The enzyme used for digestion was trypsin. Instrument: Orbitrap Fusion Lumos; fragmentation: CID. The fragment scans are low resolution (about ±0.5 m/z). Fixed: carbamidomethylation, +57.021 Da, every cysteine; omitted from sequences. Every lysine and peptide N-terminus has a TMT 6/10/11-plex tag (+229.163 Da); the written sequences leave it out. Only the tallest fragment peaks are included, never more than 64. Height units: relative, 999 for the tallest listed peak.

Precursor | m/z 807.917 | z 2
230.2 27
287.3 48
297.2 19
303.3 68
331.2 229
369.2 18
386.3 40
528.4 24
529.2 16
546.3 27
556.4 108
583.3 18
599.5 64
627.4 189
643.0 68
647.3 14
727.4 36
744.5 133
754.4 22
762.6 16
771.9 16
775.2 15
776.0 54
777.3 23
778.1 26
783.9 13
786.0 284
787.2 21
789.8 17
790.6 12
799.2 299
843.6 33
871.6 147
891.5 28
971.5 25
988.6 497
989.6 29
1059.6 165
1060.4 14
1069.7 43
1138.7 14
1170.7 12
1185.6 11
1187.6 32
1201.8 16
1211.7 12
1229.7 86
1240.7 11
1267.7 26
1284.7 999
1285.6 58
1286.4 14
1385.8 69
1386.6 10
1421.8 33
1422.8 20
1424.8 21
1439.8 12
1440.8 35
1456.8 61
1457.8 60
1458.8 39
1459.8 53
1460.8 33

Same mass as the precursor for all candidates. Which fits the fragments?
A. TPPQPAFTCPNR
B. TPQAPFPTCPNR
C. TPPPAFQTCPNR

B, which is TPQAPFPTCPNR. Matched ions (b and y): 10 for A, 17 for B and 11 for C.

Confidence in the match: 99%
Peak annotations: 303.3 -> a1, 331.2 -> b1, 386.3 -> y3, 546.3 -> y4, 556.4 -> b3, 599.5 -> a4, 627.4 -> b4, 643.0 -> y11²⁺, 647.3 -> y5, 727.4 -> y6-NH3, 744.5 -> y6, 799.2 -> prec-H2O²⁺, 843.6 -> a6, 871.6 -> b6, 891.5 -> y7, 971.5 -> y8-NH3, 988.6 -> y8, 989.6 -> y8 isotope, 1059.6 -> y9, 1060.4 -> y9 isotope, 1069.7 -> b8, 1187.6 -> y10, 1211.7 -> b9-H2O, 1229.7 -> b9, 1267.7 -> y11-NH3, 1284.7 -> y11, 1285.6 -> y11 isotope, 1440.8 -> b11